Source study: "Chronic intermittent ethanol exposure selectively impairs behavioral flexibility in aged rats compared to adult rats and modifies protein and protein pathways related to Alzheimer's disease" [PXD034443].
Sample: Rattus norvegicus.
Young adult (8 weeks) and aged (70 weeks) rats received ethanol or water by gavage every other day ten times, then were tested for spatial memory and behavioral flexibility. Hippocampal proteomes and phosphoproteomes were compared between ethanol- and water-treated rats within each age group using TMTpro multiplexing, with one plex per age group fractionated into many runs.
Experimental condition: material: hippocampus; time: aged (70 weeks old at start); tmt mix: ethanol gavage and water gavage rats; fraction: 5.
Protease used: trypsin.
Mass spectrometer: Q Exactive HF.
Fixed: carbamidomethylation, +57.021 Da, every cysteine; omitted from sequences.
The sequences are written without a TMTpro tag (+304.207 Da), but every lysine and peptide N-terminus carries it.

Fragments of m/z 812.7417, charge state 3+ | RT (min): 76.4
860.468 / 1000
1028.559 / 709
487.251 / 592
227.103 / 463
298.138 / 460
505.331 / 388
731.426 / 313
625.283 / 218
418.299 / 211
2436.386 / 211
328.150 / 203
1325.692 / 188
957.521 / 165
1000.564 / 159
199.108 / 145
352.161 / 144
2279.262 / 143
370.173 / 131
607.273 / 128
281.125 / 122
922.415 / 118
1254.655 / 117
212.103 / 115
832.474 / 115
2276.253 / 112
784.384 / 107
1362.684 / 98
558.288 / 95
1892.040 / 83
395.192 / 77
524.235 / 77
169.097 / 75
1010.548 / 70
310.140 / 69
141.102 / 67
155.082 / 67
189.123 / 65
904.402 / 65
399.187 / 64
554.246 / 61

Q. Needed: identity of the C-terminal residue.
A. Valine [V].

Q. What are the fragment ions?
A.
- 141.102: PA-28 internal
- 155.082: PG internal
- 169.097: PA internal
- 189.123: y2
- 199.108: TP internal
- 212.103: PGG internal
- 227.103: PE internal
- 298.138: EPA internal
- 310.140: PET-18 internal
- 328.150: PET internal
- 370.173: PGGSA internal
- 395.192: EPAP internal
- 399.187: APET internal
- 418.299: b1
- 487.251: y6
- 505.331: b2
- 524.235: PEEPA internal
- 554.246: PETPE internal
- 558.288: y7
- 625.283: PEAPET internal
- 731.426: b4
- 784.384: y9
- 832.474: a5
- 860.468: b5
- 957.521: b6
- 1000.564: a7
- 1010.548: b7-18
- 1028.559: b7
- 1254.655: b9
- 1325.692: b10

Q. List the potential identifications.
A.
- LSPEEPAPEAPETPEAPGGSAV (0.99)

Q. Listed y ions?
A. y2, y6, y7 and y9.